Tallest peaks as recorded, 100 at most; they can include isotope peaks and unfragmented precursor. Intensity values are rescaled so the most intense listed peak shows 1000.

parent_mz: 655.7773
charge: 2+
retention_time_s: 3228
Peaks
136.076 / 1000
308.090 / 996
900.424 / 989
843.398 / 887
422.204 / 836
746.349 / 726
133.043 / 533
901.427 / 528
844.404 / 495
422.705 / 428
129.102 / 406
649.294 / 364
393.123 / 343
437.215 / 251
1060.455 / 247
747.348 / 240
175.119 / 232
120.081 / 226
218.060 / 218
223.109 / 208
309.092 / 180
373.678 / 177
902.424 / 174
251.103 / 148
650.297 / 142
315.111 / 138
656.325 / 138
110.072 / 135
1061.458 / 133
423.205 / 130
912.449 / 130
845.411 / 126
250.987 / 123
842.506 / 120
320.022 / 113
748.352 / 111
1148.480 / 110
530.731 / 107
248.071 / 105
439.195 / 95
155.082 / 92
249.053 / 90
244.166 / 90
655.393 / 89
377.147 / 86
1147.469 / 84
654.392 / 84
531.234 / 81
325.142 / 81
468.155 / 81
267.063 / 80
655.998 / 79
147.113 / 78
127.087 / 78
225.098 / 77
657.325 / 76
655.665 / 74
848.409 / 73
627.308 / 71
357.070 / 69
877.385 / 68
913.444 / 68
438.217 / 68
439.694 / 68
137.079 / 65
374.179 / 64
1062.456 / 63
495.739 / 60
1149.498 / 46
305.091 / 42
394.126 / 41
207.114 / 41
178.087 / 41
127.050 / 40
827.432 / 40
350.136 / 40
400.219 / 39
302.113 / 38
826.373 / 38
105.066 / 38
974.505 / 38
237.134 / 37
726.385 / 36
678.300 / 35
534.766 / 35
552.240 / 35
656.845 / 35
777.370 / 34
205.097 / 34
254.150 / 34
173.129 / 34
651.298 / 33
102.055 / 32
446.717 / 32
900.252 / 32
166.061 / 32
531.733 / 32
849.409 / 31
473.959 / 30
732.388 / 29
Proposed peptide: YSC(cam)GPPPDFDR (confidence 0.99)
Intensity explained: 69%
Bonds covered: 8 of 10
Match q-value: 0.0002
Protein: Glutathione S-transferase (8040897, B7QGH2)
Protein's organism: Ixodes scapularis
Order taken from the database: Y1-S2, F9-D10
Matched peaks: 120.081: imm. F, 127.087: internal GP-28, 133.043: imm. C(cam), 136.076: imm. Y, 137.079: imm. Y M+1, 155.082: internal GP, 175.119: y1, 218.060: internal C(cam)G, 223.109: a2, 248.071: internal SC(cam), 251.103: b2, 305.091: internal SC(cam)G, 315.111: internal C(cam)GP, 373.678: y6(2+), 374.179: y6(2+) M+1, 393.123: b3-18, 394.126: b3-18 M+1, 422.204: y7(2+), 422.705: y7(2+) M+1, 423.205: y7(2+) M+2, 437.215: y3, 438.217: y3 M+1, 468.155: b4, 530.731: y9(2+), 531.234: y9(2+) M+1, 531.733: y9(2+) M+2, 552.240: y4, 649.294: y5, 650.297: y5 M+1, 651.298: y5 M+2, 746.349: y6, 747.348: y6 M+1, 748.352: y6 M+2, 826.373: y7-17, 843.398: y7, 844.404: y7 M+1, 845.411: y7 M+2, 900.424: y8, 901.427: y8 M+1, 902.424: y8 M+2, 1060.455: y9, 1061.458: y9 M+1, 1062.456: y9 M+2

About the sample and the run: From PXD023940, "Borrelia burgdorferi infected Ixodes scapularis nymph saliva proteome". Conditions of this sample: organism: Ixodes scapularis; material: saliva. Digestion was done with trypsin. The data come from Q Exactive.